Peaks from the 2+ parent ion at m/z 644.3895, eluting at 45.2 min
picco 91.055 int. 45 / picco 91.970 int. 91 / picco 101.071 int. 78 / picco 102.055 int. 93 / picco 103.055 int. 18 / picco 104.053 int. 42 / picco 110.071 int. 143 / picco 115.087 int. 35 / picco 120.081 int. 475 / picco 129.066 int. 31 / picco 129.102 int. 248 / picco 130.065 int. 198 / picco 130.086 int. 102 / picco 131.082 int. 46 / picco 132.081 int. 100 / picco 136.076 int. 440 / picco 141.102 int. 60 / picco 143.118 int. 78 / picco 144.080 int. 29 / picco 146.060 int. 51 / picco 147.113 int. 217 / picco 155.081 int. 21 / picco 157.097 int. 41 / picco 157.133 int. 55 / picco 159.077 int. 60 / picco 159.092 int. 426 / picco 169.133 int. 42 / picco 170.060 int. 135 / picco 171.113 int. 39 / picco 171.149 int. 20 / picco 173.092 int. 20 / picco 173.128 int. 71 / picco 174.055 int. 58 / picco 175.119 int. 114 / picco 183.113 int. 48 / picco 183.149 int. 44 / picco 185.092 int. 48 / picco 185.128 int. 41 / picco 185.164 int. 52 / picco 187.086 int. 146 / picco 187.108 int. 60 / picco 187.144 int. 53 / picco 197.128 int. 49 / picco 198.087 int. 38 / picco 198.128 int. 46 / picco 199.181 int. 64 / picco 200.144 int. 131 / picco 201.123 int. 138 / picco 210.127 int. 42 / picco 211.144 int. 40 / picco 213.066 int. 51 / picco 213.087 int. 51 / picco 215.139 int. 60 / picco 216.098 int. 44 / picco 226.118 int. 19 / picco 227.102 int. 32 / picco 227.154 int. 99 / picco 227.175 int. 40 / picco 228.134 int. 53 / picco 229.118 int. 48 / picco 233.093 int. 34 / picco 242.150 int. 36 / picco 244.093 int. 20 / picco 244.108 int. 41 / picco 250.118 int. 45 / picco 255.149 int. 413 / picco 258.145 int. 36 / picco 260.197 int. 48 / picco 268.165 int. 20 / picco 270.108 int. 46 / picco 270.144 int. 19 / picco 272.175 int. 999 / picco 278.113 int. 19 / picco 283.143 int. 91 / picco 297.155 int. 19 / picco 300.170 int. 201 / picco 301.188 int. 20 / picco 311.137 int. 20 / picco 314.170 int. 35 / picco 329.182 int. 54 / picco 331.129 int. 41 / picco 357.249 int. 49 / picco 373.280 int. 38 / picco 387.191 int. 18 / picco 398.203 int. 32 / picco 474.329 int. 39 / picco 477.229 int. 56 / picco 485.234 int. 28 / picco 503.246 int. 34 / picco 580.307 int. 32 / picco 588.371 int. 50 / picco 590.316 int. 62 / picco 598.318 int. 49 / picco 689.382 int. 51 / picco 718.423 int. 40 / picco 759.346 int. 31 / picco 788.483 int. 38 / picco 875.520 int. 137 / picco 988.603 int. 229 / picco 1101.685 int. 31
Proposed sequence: WILSSLNTLIK
Confidence: 0.99
Modifications: none
Formula: C61H102N14O16
Residues the ladder does not order: S5-L6
Peak assignments:
129.102,y1-H2O
130.086,y1-NH3
147.113,y1
159.092,immonium W
260.197,y2
272.175,a2
300.170,b2
329.182,internal LNT
373.280,y3
474.329,y4
588.371,y5
788.483,y7
875.520,y8
988.603,y9
1101.685,y10

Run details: Digestion protease: trypsin. Peptides were fragmented with HCD and the spectra were recorded on Q Exactive.